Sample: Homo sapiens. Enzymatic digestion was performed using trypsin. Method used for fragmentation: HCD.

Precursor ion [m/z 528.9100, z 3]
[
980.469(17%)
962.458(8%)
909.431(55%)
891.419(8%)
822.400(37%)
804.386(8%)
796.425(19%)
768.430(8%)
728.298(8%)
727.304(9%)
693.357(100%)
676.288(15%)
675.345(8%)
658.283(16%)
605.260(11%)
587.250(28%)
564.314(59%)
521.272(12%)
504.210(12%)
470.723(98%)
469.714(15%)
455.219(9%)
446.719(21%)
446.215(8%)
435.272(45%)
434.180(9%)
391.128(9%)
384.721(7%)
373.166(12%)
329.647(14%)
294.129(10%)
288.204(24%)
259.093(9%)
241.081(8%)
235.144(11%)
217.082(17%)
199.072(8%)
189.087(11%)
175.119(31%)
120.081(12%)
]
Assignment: MGSN(deam)LTASEEEFLR
Assignment confidence: 0.99
Mods: deamidation on N4
Calculated mass: 1583.7137 Da
Precursor mass error: -3.5 ppm
Protein's organism: Homo sapiens
Labelled peaks: {"175.119": "y1 +R", "288.204": "y2 +L", "435.272": "y3 +F", "564.314": "y4 +E", "693.357": "y5 +E", "822.400": "y6 +E", "909.431": "y7 +S", "455.219": "y7^2+", "980.469": "y8 +A", "391.128": "b4", "504.210": "b5 +L", "605.260": "b6 +T", "675.345": "y5-H2O", "804.386": "y6-H2O", "891.419": "y7-H2O", "446.215": "y7-H2O^2+", "962.458": "y8-H2O", "587.250": "b6-H2O", "658.283": "b7-H2O", "189.087": "int SE-CO", "199.072": "int SE-H2O", "217.082": "int SE", "241.081": "int EE-H2O", "259.093": "int EE", "120.081": "imm(F)"}